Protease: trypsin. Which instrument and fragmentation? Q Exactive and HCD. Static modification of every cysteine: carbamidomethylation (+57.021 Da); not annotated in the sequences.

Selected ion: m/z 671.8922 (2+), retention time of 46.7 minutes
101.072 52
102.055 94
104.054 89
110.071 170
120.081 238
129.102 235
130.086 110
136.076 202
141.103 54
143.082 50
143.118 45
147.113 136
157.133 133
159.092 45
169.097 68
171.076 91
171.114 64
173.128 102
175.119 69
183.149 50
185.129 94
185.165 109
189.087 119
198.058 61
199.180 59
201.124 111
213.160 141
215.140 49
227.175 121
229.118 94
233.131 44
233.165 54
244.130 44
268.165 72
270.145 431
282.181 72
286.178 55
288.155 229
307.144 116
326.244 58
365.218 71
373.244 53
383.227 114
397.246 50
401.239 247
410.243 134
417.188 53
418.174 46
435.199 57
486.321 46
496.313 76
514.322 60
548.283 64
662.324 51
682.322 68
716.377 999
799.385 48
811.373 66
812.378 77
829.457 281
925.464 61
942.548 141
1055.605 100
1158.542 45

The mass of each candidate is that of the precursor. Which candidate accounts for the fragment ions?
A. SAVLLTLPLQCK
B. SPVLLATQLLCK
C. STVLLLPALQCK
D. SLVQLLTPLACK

Answer: C
Counting the matched b and y ions gives 4 for A, 3 for B, 11 for C and 3 for D.

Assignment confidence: very high, 99%
Peak annotations:
* 147.113 = y1
* 307.144 = y2
* 435.199 = y3
* 548.283 = y4
* 716.377 = y6
* 829.457 = y7
* 942.548 = y8
* 189.087 = b2
* 288.155 = b3
* 401.239 = b4
* 514.322 = b5
* 129.102 = y1-H2O
* 130.086 = y1-NH3
* 417.188 = y3-H2O
* 418.174 = y3-NH3
* 171.076 = b2-H2O
* 270.145 = b3-H2O
* 383.227 = b4-H2O
* 496.313 = b5-H2O
* 373.244 = a4
* 141.103 = internal-PA-CO
* 157.133 = internal-AL-CO
* 169.097 = internal-PA
* 173.128 = internal-TV-CO
* 185.129 = internal-AL
* 185.165 = internal-VL-CO
* 199.180 = internal-LL-CO
* 201.124 = internal-TV
* 213.160 = internal-VL
* 227.175 = internal-LL
* 282.181 = internal-LPA
* 326.244 = internal-VLL
* 410.243 = internal-PALQ
* 101.072 = Q immonium